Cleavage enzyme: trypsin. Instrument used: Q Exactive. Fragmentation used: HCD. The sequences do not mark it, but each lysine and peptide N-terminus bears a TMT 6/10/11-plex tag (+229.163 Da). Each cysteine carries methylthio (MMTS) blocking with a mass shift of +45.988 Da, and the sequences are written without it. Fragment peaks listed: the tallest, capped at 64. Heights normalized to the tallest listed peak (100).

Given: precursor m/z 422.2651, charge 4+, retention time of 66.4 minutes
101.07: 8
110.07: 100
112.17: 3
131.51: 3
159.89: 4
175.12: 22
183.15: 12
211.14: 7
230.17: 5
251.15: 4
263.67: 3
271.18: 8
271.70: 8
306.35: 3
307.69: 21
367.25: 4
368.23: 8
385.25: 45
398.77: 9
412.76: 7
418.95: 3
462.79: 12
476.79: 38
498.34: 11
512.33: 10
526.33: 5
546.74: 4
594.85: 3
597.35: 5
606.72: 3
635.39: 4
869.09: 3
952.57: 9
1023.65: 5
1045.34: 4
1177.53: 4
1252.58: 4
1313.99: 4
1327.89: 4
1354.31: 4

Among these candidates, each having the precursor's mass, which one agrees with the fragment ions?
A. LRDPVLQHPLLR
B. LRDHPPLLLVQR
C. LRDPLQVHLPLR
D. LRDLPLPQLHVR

C, peptide LRDPLQVHLPLR. Ion types: b and y; matched: 6 for A, 3 for B, 10 for C and 3 for D.

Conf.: firm
Fragment matches: 110.07: imm H | 385.25: y3 | 476.79: b6 2+ | 175.12: y1 | 307.69: b3 2+ | 183.15: int PL-CO | 498.34: y4 | 952.57: b6 | 101.07: imm Q | 368.23: y3-NH3 | 271.18: y2-NH3 | 211.14: int PL | 412.76: b5 2+ | 230.17: cleaved tag | 526.33: b7 2+ | 597.35: b3-NH3 | 367.25: y3-H2O | 251.15: int HL | 635.39: y5 | 594.85: b8 2+